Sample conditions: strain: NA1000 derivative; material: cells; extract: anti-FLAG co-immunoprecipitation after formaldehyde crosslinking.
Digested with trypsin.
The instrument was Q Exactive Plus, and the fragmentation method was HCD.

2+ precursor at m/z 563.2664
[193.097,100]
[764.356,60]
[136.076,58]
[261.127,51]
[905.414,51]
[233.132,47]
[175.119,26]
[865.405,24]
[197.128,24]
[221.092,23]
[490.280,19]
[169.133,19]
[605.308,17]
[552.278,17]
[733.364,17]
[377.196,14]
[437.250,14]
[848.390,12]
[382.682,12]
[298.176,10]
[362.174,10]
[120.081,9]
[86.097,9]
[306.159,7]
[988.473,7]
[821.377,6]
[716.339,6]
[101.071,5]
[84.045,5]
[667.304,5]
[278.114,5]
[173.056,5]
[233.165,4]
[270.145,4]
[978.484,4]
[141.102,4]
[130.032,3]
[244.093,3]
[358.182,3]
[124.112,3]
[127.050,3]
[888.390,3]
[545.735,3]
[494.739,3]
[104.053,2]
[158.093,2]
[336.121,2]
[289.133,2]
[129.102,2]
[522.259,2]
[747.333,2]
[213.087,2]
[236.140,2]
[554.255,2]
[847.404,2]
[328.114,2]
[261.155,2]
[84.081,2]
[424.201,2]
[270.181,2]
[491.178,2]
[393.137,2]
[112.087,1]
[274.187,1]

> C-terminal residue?
Residue: arginine (R).

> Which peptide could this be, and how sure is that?
M(+15.99)LTPDDYVR
P(correct): 99%

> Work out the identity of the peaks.
y1 at 175.119, y2 at 274.187, y3 at 437.250, y4 at 552.278, y5 at 667.304, y6 at 764.356, y6^2 at 382.682, y7 at 865.405, y8 at 978.484, b2 at 261.127, b3 at 362.174, y1-NH3 at 158.093, y6-NH3 at 747.333, y7-H2O^2 at 424.201, b2-CH4SO at 197.128, b3-CH4SO at 298.176, a2 at 233.132, prec-H2O^2 at 554.255, int. PD at 213.087, int. PDD at 328.114, int. PDDY at 491.178, Imm-L/I at 86.097, Imm-M at 104.053, Imm-R-NH3 at 112.087, Imm-Y at 136.076